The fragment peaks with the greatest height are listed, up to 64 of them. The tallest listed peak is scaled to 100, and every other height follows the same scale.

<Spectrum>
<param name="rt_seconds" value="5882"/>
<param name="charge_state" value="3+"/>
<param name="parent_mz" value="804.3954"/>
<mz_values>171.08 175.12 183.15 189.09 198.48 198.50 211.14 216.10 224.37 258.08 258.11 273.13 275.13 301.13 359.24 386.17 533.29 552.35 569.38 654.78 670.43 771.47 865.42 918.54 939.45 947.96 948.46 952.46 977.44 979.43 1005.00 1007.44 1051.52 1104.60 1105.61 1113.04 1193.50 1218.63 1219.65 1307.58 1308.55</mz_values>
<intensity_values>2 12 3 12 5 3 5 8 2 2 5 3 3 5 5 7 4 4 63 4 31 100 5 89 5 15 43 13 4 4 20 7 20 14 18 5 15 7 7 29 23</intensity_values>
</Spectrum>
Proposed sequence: STSQLGPNEAWNWFTTPILAR with a sodium ion in place of a proton (+21.982 Da) (unlocalised), good
From protein: Uncharacterized protein (SMACR_07505, A0A8S8ZHL2)
Measured neutral mass: 2410.164 Da
Fragment assignments:
- b2-18, 171.08
- y1, 175.12
- int. PI-28, 183.15
- b2, 189.09
- int. PI, 211.14
- int. SQ, 216.10
- b3-18, 258.11
- int. WN-28, 273.13
- int. WN, 301.13
- y3, 359.24
- b4-18, 386.17
- y5-17, 552.35
- y5, 569.38
- y6, 670.43
- y7, 771.47
- y8, 918.54
- y16-17^2+, 939.45
- y16^2+, 947.96
- b10, 1007.44
- b11, 1193.50
- b12, 1307.58

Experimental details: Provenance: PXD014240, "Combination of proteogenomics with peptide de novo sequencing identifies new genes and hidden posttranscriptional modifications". The sample comes from Sordaria macrospora. Recorded for this sample: strain: R19027 (wild type); genotype: wild type; genome: PRJNA391581; material: mycelium; time: 7 days; medium: BMM liquid medium; method: trypsin digestion, pH 8. Digestion of the proteins employed trypsin.